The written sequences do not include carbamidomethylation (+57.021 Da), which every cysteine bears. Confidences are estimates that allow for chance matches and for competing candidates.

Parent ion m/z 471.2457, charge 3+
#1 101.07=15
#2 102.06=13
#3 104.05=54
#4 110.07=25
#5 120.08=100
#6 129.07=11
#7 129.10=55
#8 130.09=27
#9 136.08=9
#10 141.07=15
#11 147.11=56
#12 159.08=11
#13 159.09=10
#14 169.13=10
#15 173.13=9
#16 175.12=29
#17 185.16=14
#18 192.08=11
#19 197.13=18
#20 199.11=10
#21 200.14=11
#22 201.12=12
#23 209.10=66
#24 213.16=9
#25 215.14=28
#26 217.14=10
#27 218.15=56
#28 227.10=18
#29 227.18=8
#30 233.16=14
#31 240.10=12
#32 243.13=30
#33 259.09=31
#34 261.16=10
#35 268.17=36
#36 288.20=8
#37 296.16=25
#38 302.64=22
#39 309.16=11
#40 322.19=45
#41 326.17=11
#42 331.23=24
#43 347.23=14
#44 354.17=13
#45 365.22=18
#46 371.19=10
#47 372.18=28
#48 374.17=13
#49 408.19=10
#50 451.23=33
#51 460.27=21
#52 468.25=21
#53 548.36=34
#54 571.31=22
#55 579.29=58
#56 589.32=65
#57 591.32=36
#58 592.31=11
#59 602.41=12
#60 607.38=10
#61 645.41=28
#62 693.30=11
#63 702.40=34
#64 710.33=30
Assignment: AHLEQMIEELAK
Match probability: 99%
Calculated monoisotopic mass: 1410.7177 Da
Backbone bonds with an ion: 9 of 11
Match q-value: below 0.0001
Species: Echinococcus multilocularis
Order taken from the database: A1-H2
What each peak is: b2 (209.10); y5 (589.32); b5 (579.29); y1 (147.11); y2 (218.15); y1-H2O (129.10); imm M (104.05); b3 (322.19); y6 (702.40); b4 (451.23); internal-EE (259.09); b6 (710.33); internal-LE (243.13); internal-LE-CO (215.14); internal-IEE (372.18); y1-NH3 (130.09); imm H (110.07); y3 (331.23); y5-H2O (571.31); imm Q (101.07); internal-IEE-H2O (354.17); internal-MIE (374.17); imm E (102.06); y2-NH3 (201.12); b6-NH3 (693.30); y2-H2O (200.14); internal-LEQ (371.19)

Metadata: Sample: Echinococcus multilocularis. Conditions of this sample: material: metacestode vesicle tissue; method: nanoLC C18, Q Exactive, data-dependent label-free. The digest was prepared with trypsin. MS2 fragmentation method: HCD.